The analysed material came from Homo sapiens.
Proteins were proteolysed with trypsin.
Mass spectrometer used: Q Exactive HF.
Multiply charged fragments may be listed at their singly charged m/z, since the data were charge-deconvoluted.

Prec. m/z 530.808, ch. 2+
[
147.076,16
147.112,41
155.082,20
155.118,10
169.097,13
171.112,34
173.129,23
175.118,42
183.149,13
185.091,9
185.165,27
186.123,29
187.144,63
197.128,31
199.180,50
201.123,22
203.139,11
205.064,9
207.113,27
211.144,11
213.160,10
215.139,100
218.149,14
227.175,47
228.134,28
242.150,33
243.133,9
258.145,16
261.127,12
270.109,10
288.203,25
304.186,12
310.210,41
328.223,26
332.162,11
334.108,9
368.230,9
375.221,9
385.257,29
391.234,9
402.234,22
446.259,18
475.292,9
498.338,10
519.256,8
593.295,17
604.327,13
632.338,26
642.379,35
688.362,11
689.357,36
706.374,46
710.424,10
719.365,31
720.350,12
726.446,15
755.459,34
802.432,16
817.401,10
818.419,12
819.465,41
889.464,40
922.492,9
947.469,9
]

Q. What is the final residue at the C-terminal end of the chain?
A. K, that is, lysine.

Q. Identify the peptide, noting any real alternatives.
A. AAVIIM(+15.99)AVEK
Estimated confidence: 0.99

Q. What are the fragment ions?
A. 147.112 [y1], 242.150 [b3], 258.145 [y2-H2O], 375.221 [y3], 446.259 [y4], 593.295 [y5], 642.379 [y6-CH4SO], 688.362 [y6-H2O], 689.357 [y6-NH3], 706.374 [y6], 755.459 [y7-CH4SO], 802.432 [y7-NH3], 819.465 [y7]

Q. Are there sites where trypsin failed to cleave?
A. None present.

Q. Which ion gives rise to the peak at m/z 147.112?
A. At m/z 147.112 the ion is y1, which denotes the last residue (K), charge 1+.